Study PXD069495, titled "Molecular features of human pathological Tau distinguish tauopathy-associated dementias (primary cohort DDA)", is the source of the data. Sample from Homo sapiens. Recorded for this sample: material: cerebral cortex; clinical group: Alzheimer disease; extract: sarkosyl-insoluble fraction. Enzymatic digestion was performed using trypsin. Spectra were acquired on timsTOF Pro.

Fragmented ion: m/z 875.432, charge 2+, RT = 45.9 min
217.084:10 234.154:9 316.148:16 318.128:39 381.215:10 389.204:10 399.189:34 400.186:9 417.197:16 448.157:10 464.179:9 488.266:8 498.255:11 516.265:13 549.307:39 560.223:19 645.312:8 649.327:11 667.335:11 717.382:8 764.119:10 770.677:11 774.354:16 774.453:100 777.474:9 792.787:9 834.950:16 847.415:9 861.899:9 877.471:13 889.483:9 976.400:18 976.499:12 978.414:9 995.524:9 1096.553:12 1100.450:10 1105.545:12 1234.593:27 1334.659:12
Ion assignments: {"y_3": 381.215, "y_5": 549.307, "y_7": 774.453, "y_8": 889.483, "y_9": 976.499, "y_10": 1105.545, "y_11": 1234.593, "y_12 2+": 667.335, "b_2": 217.084, "b_3": 318.128, "b_4": 417.197, "b_5": 516.265, "b_6": 645.312, "b_7": 774.354, "b_9": 976.400, "b_4-H2O": 399.189, "b_5-H2O": 498.255, "a_4": 389.204}
Peptide call: SETVVEESDPKPAFSK
Probability: 99%
Next best: -
Molecular formula: C76H120N18O29; Matched intensity: 62%; Backbone bonds with an ion: 10 of 15; Peptide ends: one end was not made by the enzyme